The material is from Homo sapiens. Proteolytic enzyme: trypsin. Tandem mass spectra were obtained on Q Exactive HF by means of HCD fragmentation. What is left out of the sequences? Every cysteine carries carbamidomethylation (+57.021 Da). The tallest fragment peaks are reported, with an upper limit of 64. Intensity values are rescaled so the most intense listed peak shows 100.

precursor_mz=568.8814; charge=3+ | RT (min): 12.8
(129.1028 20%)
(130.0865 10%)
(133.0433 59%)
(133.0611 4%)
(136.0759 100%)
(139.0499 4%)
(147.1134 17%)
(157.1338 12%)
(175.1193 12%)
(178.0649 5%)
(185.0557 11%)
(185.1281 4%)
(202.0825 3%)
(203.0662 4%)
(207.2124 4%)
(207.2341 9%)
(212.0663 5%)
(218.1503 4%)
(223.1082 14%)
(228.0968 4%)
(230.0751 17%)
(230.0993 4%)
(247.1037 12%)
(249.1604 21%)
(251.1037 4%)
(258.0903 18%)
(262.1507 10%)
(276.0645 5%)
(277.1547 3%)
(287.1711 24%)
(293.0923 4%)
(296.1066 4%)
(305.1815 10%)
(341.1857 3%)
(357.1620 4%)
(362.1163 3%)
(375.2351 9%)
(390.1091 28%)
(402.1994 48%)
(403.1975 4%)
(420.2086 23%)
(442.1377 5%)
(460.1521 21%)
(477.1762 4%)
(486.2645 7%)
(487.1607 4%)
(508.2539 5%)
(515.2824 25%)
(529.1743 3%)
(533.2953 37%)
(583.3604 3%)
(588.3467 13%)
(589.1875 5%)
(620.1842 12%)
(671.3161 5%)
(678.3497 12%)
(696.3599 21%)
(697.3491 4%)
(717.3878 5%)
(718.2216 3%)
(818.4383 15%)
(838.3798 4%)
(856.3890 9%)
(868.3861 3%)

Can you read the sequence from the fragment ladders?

With m/z 568.8814 and charge 3+, the precursor has a neutral mass of 1703.622 Da.

With water plus a proton (19.018) as the starting point, the y ladder from the C-terminus reads:
y1 147.1134: +128.0956 = K
y2 218.1503: +71.0369 = A
y3 305.1815: +87.0312 = S
y4 420.2086: +115.0271 = D
y5 533.2953: +113.0867 = L/I
y6 696.3599: +163.0646 = Y
y7 856.3890: +160.0291 = C(+57.02)
Whole peptide (MH+) minus the last y ion: 848.24 = unidentified residues

Series: b; read from: N-terminus; start: a proton (1.007):
b2 230.0751: +229.0678 = a gap consistent with D + N
b3 390.1091: +160.0340 = C(+57.02)
b4 487.1607: +97.0516 = P

Joining the ladders at b 487.1607 and y 856.3890: 362.09 = unidentified residues

Together the steps give [229.0678]CP[362.09]CYLDSAK, with each open stretch written as its mass. Read L as L or I.

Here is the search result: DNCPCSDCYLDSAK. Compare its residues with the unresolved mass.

229.0678 = DN (calculated 229.070)
362.09 = C(cam)SD (calculated 362.090)
The whole peptide comes to 1703.623 Da, against 1703.622 measured.

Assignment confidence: very high, 99%
Ions assigned: immonium Y 136.0759, immonium C(cam) 133.0433, y4-H2O 402.1994, y5 533.2953, b3 390.1091, y5-H2O 515.2824, y3-H2O 287.1711, y4 420.2086, PCSD internal 460.1521, y6 696.3599, YL-CO internal 249.1604, y1-H2O 129.1028, CP internal 258.0903, y1 147.1134, b2 230.0751, PCSDC internal 620.1842, y6-H2O 678.3497, SD-H2O internal 185.0557, y3 305.1815, y1-NH3 130.0865, y7 856.3890, b2-H2O 212.0663, DC internal 276.0645, b4 487.1607, y7-H2O 838.3798, y2 218.1503, SD internal 203.0662, a2 202.0825, YL internal 277.1547, a3 362.1163